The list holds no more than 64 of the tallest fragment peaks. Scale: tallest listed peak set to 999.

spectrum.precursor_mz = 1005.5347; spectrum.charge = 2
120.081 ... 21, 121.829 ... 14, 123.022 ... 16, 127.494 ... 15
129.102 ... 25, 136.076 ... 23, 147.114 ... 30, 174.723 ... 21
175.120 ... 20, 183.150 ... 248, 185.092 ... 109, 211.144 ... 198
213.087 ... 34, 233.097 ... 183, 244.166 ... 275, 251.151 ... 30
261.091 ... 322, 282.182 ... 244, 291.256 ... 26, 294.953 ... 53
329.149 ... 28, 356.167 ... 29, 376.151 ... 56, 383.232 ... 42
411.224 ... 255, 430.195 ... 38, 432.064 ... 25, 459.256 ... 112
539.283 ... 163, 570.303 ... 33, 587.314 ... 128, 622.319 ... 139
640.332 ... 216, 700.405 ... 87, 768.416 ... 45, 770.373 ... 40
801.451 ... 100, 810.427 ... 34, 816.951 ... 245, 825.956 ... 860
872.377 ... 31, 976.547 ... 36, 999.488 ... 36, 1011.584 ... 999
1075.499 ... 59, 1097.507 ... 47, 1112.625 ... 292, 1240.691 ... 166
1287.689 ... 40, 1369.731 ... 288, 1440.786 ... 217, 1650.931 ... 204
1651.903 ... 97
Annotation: 147.11 -> y1 | 244.17 -> y2 | 459.26 -> y4 | 587.31 -> y5 | 700.41 -> y6 | 801.45 -> y7 | 1011.58 -> y9 | 1112.63 -> y10 | 1240.69 -> y11 | 1369.73 -> y12 | 1440.79 -> y13 | 1650.93 -> y15 | 825.96 -> y15^2 | 261.09 -> b2 | 570.30 -> b5 | 770.37 -> b7 | 999.49 -> b9 | 129.10 -> y1-H2O | 768.42 -> y14-H2O^2 | 816.95 -> y15-H2O^2 | 233.10 -> a2 | 183.15 -> int(PL-CO) | 211.14 -> int(PL) | 282.18 -> int(PLA) | 329.15 -> int(AEQ) | 411.22 -> int(PLAE) | 430.20 -> int(AEQT) | 539.28 -> int(PLAEQ) | 640.33 -> int(PLAEQT)
Possible peptides:
1. EMVPLAEQTPLTLQSQPK: 99%
Mods: none
Formula: C88H148N22O29S
Calculated mass: 2009.0503 Da
Precursor mass error: +2.2 ppm
Explained intensity: 86%
Bonds covered: 13 of 17
Source protein: Zinc finger and SCAN domain-containing protein 9 (ZSCAN9, O15535)
Position in protein: 154-171
Protein's organism: Homo sapiens
Precursor neutral mass: 2009.055 Da
Residues whose order the peaks leave open: E1-M2, P4-L5, P10-L11, S15-Q16

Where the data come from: The sample analysed here came from Homo sapiens. The peptides result from digestion with trypsin. Fragmentation method: HCD.